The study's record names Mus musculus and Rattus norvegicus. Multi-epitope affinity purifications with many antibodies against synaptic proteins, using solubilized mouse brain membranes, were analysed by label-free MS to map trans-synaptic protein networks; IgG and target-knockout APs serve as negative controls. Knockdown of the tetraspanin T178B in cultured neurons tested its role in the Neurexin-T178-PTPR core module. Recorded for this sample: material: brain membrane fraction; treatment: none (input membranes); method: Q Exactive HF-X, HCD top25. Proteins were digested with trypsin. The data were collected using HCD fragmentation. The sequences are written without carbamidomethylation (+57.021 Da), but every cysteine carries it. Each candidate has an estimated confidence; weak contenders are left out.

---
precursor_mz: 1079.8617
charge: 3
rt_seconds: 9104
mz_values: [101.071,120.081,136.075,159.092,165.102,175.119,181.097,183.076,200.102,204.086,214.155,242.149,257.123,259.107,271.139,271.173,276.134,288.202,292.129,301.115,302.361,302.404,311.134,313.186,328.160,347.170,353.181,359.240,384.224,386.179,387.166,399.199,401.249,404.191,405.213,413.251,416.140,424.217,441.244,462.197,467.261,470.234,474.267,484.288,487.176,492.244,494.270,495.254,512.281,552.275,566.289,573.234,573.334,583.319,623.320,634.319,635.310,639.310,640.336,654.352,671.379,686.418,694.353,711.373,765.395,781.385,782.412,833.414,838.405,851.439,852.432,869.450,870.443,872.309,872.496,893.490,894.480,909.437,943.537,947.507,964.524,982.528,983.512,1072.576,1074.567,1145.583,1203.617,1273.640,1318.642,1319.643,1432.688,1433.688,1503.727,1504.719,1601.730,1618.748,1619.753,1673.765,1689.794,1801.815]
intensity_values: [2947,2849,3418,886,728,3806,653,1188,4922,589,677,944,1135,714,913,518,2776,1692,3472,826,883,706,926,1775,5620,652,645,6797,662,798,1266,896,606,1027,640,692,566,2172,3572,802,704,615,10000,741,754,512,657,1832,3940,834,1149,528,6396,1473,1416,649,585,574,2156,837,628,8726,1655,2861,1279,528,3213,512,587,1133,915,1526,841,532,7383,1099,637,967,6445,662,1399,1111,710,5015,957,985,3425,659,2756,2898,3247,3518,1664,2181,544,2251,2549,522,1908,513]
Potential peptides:
* AQQLAQAASLYQFQADANDMEAWLVDALR (99%)
Modified residues: none
Theoretical neutral mass: 3236.5561 Da
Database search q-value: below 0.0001
Species: Mus musculus
Residues whose order the peaks leave open: A1-Q2, F13-Q14
Peak labels:
474.27,y4
686.42,y6
872.50,y7
359.24,y3
943.54,y8
573.33,y5
328.16,b3
1072.58,y9
200.10,b2
512.28,b5
175.12,y1
441.24,b4
1433.69,y12 iso1
292.13,int(YQ)
1203.62,y10
136.08,imm. Y
1432.69,y12
782.41,b8
101.07,imm. Q
1319.64,y11 iso1
711.37,b7
120.08,imm. F
276.13,int(QF)
1318.64,y11
1619.75,y14 iso1
1618.75,y14
1504.72,y13 iso1
424.22,b4-NH3
640.34,b6
1689.79,y15
495.25,b5-NH3
313.19,int(QLA)
288.20,y2
1503.73,y13
694.35,b7-NH3
869.45,b9
623.32,b6-NH3
964.52,b10-H2O
765.40,b8-NH3
387.17,int(EAW)
183.08,b2-NH3
257.12,int(QQ)
851.44,b9-H2O
982.53,b10
404.19,int(QFQ)
1145.58,b11
242.15,int(QL)
311.13,b3-NH3
852.43,b9-H2O iso1
271.14,int(AQA)
159.09,imm. W
870.44,b9 iso1
552.28,int(LYQF)
301.12,int(DAN)
462.20,int(FQAD)
484.29,a5
413.25,a4
214.16,int(QL-CO)
384.22,int(LAQA)
1273.64,b12
494.27,b5-H2O
347.17,int(FQA)
405.21,int(LYQ)
416.14,int(DAND)
1601.73,y14-NH3
271.17,y2-NH3
492.24,int(SLYQ)